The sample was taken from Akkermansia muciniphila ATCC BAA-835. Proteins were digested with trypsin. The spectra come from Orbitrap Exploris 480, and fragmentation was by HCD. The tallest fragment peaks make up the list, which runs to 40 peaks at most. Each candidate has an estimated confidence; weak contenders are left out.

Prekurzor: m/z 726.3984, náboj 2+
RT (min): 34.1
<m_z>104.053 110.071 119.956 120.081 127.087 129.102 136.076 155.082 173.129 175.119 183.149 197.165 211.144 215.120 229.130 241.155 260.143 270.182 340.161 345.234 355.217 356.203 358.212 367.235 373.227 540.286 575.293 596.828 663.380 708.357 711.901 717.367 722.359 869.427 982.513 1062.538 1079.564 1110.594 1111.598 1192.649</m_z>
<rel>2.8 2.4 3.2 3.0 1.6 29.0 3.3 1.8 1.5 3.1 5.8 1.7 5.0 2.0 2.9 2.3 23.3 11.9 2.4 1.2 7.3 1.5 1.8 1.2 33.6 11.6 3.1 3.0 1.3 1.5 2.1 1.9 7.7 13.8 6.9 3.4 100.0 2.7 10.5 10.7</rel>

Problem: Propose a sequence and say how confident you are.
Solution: MKIPLFFNNTAR
Probability: 99%
Other candidates: none close

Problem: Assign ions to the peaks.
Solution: 104.053 imm(M); 120.081 imm(F); 175.119 y1; 183.149 int. IP-CO; 211.144 int. IP; 229.130 y2-NH3; 260.143 b2; 345.234 a3; 355.217 b3-H2O; 356.203 b3-NH3; 358.212 int. PLF; 373.227 b3; 540.286 y9++; 575.293 y5; 596.828 y10++; 722.359 y6; 869.427 y7; 982.513 y8; 1062.538 y9-NH3; 1079.564 y9; 1192.649 y10

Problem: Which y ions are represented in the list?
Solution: y1, y5, y6, y7, y8, y9 and y10.